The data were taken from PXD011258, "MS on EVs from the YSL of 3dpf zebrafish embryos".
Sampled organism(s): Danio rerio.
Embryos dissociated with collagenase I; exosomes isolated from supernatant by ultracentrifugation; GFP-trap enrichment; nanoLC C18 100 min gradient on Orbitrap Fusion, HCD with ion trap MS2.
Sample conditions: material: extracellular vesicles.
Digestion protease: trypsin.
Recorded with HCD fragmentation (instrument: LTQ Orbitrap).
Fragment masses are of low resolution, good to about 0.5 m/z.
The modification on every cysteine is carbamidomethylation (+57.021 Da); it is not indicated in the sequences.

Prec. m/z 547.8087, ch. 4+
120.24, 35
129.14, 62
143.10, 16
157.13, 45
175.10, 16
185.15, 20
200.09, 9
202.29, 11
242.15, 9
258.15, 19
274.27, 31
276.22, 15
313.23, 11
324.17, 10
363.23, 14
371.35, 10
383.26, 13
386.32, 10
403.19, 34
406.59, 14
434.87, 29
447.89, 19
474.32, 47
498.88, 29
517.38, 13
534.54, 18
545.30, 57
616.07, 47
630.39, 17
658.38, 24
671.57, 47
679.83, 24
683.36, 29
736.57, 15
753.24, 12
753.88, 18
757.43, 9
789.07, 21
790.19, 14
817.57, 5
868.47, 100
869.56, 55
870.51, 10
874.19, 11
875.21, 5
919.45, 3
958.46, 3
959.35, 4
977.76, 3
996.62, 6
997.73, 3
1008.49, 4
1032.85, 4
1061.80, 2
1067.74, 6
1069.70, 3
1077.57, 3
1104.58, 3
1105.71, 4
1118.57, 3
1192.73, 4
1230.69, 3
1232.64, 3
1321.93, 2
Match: ALQEGIAFQYAKPLLAAEVR [0.99]
Formula: C101H162N26O28 | Calculated mass: 2187.2052 Da | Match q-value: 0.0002 | Residues the ladder does not order: A1-L2, G5-I6, P13-L14
Ion assignments: y1 175.10, y2 274.27, y3 403.19, y3++ 202.29, y4 474.32, y5 545.30, y6 658.38, y8 868.47, y8++ 434.87, y9 996.62, y9++ 498.88, y10 1067.74, y10++ 534.54, y11 1230.69, y11++ 616.07, y12++ 679.83, y13++ 753.88, y14++ 789.07, y16++ 874.19, b2 185.15, b3 313.23, b7 683.36, b9 958.46, b11 1192.73, b10-NH3 1104.58, a2 or y1-H2O 157.13, immonium F 120.24, y8 isotope 869.56, y9 isotope 997.73